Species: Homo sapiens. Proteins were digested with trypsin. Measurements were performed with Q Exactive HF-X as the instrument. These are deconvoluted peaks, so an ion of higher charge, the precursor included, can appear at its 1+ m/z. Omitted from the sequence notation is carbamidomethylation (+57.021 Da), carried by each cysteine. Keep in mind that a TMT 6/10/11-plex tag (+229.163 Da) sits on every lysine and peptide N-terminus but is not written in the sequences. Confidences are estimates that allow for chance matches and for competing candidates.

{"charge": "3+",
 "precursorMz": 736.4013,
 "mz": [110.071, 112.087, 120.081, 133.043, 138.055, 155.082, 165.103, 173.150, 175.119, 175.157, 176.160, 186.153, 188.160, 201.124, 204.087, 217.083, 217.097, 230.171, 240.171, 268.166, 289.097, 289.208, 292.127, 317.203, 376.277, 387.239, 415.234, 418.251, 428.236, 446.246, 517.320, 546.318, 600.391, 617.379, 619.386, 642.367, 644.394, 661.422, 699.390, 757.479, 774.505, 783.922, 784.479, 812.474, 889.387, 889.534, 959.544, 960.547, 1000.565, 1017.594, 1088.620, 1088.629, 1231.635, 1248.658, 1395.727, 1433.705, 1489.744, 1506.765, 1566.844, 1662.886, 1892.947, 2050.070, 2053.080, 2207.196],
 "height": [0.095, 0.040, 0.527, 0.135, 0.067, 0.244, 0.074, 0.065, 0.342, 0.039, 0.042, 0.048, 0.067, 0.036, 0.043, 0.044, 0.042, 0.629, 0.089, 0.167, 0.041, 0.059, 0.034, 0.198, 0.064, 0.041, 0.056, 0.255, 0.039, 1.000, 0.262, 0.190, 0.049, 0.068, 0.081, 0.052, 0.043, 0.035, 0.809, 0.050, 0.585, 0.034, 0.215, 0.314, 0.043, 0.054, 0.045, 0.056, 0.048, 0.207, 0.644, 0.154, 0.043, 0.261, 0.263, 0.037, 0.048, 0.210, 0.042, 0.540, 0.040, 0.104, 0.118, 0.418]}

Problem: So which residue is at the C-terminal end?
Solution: Arginine (R)

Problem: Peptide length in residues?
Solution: 16 residues in total.

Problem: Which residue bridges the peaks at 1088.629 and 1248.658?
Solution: The residue matching the gap of 160.029 is cysteine (C) with carbamidomethylation, residue mass 160.031.

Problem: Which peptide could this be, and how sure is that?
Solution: SEVPGIFCAGADLKER [99%]

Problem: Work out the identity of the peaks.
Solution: [(175.119, "y1 +R"), (661.422, "y3 +KE"), (774.505, "y4 +L"), (889.534, "y5 +D"), (1017.594, "y7 +GA"), (1088.629, "y8 +A"), (1248.658, "y9 +C"), (1395.727, "y10 +F"), (1662.886, "y13 +PGI"), (317.203, "b1 +S"), (446.246, "b2 +E"), (642.367, "b4 +VP"), (699.390, "b5 +G"), (812.474, "b6 +I"), (959.544, "b7 +F"), (1433.705, "b12"), (644.394, "y3-NH3"), (757.479, "y4-NH3"), (1000.565, "y7-NH3"), (1231.635, "y9-NH3"), (428.236, "b2-H2O"), (289.208, "a1"), (418.251, "a2"), (517.320, "a3"), (784.479, "a6"), (2207.196, "p"), (155.082, "int. PG"), (268.166, "int. PGI"), (289.097, "int. CAG"), (415.234, "int. PGIF"), (600.391, "int. LKE"), (112.087, "R-NH3 immonium"), (120.081, "F immonium"), (133.043, "C(cam) immonium"), (230.171, "whole tag")]

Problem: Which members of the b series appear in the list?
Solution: b1, b2, b4, b5, b6, b7 and b12.

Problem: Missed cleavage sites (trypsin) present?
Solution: 1 missed: after K14.

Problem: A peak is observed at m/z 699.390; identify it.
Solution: At m/z 699.390: b5, corresponding to the first 5 residues (SEVPG), charge 1+.